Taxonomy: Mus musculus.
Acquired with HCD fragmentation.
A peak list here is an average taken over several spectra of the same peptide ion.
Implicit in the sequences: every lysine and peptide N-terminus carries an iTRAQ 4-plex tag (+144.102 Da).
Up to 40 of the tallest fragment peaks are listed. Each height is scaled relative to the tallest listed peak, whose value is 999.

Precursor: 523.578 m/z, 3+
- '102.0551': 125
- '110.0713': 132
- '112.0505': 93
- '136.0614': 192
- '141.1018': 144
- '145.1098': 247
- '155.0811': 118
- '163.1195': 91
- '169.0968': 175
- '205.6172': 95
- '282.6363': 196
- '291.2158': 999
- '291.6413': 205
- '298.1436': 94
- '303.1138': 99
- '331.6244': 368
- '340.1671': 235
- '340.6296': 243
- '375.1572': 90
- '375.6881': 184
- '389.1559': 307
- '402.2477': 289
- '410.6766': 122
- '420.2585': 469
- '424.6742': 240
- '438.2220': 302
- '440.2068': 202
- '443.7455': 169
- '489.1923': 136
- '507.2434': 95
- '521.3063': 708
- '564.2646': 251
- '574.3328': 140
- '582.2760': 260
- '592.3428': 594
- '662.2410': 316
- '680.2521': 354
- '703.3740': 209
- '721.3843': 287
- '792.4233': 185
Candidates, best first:
1) SS[+79.9663]HSGPAEATEK (tentative, 50%)
2) S[+79.9663]SHSGPAEATEK (tentative, 45%)
What each peak is (first sequence): y1 = 291.22, y2 = 420.26, y3 = 521.31, y4 = 592.34, y5 = 721.38, y6 = 792.42, b5 = 680.25, b5^2 = 340.63, b6^2 = 389.16, b7^2 = 424.67, b8^2 = 489.19, y2-H2O = 402.25, y4-H2O = 574.33, y5-H2O = 703.37, b3-H3PO4 = 438.22, b4-H2O^2 = 303.11, b5-H3PO4 = 582.28, b5-H2O = 662.24, b5-H3PO4^2 = 291.64, b5-H2O^2 = 331.62, b6-H3PO4^2 = 340.17, b7-H3PO4^2 = 375.69, b8-H3PO4^2 = 440.21, int PA-CO = 141.10, int GP = 155.08, int PA = 169.10, int PAE = 298.14, immonium E = 102.06, immonium H = 110.07, intact tag = 145.11